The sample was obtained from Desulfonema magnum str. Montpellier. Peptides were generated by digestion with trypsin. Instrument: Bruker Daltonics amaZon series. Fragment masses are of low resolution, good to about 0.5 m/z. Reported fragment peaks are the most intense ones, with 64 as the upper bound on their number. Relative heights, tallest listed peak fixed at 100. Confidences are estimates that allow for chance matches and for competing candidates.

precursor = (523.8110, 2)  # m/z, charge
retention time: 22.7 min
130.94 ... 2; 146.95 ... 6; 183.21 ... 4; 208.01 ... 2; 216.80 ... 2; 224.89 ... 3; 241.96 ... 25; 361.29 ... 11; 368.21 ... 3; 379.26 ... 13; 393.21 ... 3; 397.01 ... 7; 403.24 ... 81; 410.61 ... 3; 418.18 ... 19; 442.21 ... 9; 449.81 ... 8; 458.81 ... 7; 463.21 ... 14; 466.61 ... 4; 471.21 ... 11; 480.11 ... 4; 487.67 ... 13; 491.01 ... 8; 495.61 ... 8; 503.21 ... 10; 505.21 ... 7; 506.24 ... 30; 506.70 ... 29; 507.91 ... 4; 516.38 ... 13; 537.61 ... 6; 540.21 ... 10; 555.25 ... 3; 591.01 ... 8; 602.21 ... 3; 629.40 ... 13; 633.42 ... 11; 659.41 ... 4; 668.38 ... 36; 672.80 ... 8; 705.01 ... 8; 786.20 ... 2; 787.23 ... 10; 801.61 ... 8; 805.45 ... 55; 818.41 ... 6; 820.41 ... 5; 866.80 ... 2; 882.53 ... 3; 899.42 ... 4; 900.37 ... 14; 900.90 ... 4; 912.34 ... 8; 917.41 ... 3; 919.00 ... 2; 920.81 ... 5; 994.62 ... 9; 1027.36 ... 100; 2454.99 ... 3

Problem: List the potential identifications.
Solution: LQHHLTAVK (0.98)

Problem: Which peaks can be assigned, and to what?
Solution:
  403.24 y7^2
  805.45 y7
  668.38 y6
  241.96 b2
  418.18 y4
  900.37 b8
  516.38 b4
  629.40 b5
  379.26 b3
  361.29 b3-18
  787.23 y7-18
  442.21 b8-17^2 or b8-18^2
  801.61 b7
  146.95 y1
  882.53 b8-18
  224.89 b2-17